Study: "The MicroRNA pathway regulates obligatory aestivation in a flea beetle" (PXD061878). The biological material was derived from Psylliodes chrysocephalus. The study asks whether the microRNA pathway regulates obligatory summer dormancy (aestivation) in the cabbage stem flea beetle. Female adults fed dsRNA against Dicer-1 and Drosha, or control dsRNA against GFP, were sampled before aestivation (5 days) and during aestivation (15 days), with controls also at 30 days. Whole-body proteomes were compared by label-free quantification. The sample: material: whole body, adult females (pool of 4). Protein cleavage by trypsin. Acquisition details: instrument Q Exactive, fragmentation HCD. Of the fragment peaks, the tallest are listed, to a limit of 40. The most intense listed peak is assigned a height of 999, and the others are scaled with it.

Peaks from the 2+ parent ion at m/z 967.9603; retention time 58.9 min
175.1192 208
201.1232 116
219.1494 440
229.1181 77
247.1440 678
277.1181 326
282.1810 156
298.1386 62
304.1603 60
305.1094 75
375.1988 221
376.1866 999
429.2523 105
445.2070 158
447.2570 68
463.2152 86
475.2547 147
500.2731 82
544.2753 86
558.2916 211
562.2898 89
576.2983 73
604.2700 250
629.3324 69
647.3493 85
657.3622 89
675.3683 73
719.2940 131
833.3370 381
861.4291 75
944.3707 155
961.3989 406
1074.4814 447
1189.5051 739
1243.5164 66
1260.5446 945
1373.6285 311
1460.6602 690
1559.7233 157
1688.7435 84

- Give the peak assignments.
  - y1 +R, 175.1192
- y2 +E, 304.1603
- y3 +A, 375.1988
- y5 +ND, 604.2700
- y6 +D, 719.2940
- y7 +N, 833.3370
- y8 +Q, 961.3989
- y9 +L, 1074.4814
- y10 +D, 1189.5051
- y11 +A, 1260.5446
- y12 +L, 1373.6285
- y13 +S, 1460.6602
- y14 +V, 1559.7233
- b2 +VF, 247.1440
- b3 +E, 376.1866
- b4 +V, 475.2547
- b5 +S, 562.2898
- b6 +L, 675.3683
- b8 +AD, 861.4291
- y8-NH3, 944.3707
- y11-NH3, 1243.5164
- b5-H2O, 544.2753
- b6-H2O, 657.3622
- a2, 219.1494
- a4, 447.2570
- int SL, 201.1232
- int EV, 229.1181
- int FE, 277.1181
- int FEVS, 463.2152

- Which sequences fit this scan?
  VFEVSLADLQNDNDAER
Estimated probability: 99%
Close rivals: none close

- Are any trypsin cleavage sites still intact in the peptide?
  None were missed.

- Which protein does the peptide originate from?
  Small ribosomal subunit protein eS1 (PSYICH_LOCUS12057, A0A9P0D2A2), residues 66 to 82.

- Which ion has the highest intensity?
  The peak at m/z 376.1866 is the ion b3, which here means the first 3 residues (VFE), charge 1+.